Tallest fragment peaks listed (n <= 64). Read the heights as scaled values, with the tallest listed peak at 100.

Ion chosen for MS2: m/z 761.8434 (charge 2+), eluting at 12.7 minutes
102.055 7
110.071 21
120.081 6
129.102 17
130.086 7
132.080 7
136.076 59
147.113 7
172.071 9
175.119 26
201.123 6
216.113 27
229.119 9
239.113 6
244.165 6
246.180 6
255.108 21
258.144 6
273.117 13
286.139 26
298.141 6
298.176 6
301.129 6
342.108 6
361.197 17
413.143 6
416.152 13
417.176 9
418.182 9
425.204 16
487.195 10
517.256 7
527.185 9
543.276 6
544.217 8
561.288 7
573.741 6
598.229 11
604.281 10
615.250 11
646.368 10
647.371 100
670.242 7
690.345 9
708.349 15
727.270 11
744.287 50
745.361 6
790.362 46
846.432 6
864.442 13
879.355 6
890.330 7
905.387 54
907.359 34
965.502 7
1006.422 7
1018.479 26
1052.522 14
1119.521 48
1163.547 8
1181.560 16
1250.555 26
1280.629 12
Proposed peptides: {"NGTMTIDWNEWR": "99%"}
Modified residues: none
Chemical formula: C66H95N19O21S
Calculated monoisotopic mass: 1521.6671 Da
Share of listed intensity explained: 32%
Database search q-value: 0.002
Neutral mass: 1521.672 Da
Order taken from the database: N1-G2, N9-E10
Interpreted peaks:
* 102.055 = immonium E
* 172.071 = b2
* 175.119 = y1
* 255.108 = b3-H2O
* 273.117 = b3
* 361.197 = y2
* 416.152 = int DWN
* 487.195 = b5-H2O
* 604.281 = y4
* 790.362 = y5
* 905.387 = y6
* 1018.479 = y7
* 1119.521 = y8
* 1250.555 = y9

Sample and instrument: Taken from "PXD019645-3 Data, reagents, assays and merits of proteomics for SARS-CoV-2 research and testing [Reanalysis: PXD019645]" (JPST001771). Recorded for this sample: material: cells. Enzyme: trypsin. Acquisition instrument: Orbitrap Fusion Lumos.